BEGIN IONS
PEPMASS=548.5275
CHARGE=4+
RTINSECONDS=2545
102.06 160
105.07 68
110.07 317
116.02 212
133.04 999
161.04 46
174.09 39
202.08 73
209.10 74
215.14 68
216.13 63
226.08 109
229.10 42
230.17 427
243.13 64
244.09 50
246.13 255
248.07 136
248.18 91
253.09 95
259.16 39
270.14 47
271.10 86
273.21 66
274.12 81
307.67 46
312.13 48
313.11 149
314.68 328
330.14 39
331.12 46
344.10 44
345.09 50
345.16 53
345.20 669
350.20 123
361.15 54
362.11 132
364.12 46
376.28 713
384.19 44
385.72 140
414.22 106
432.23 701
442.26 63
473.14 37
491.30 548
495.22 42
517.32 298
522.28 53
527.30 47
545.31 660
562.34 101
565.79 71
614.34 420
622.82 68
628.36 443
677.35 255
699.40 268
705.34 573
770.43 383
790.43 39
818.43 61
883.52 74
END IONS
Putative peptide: [TMT6plex]-N[Deamidated]SLC[Carbamidomethyl]IENSC[Carbamidomethyl]IAAHDK[TMT6plex] - confident, 99%
Mods: a TMT 6/10/11-plex tag on the N-terminus, deamidation on N1, carbamidomethylation on C4, carbamidomethylation on C9 and a TMT 6/10/11-plex tag on K15
Chemical formula: C85[13C]8H153N23[15N]2O31S2
Monoisotopic mass: 2190.0815 Da
Precursor mass error: -0.3 ppm
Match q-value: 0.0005
Precursor neutral mass: 2190.081 Da
What each peak is:
- 133.04: immonium C(cam)
- 376.28: y1
- 432.23: b2
- 345.20: b1
- 545.31: b3
- 705.34: b4
- 491.30: y2
- 628.36: y3
- 230.17: intact tag
- 770.43: y5
- 314.68: y3^2
- 110.07: immonium H
- 517.32: a3
- 699.40: y4
- 246.13: int(LC[Carbamidomethyl]-28)
- 677.35: a4
- 102.06: immonium E
- 313.11: int(ENS-18)
- 385.72: y5^2
- 248.07: int(SC[Carbamidomethyl])
- 362.11: int(NSC[Carbamidomethyl])
- 350.20: y4^2
- 226.08: int(EN-18)
- 414.22: b2-18
- 253.09: int(HD)
- 274.12: int(LC[Carbamidomethyl])
- 883.52: y6
- 209.10: int(AH)
- 202.08: int(NS)
- 565.79: y8^2
- 622.82: y9^2
- 215.14: int(IE-28)
- 243.13: int(IE)
- 442.26: y6^2
- 818.43: b5
- 361.15: int(SLC[Carbamidomethyl])
- 522.28: y7^2
- 345.16: int(C[Carbamidomethyl]IA)
- 244.09: int(EN)
- 527.30: b3-18
- 331.12: int(ENS)
- 344.10: int(NSC[Carbamidomethyl]-18)
- 174.09: int(NS-28)
- 790.43: a5

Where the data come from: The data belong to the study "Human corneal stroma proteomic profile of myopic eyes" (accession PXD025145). The sample was obtained from Homo sapiens. Proteolysis was carried out with trypsin. MS/MS on Q Exactive, fragmentation by HCD.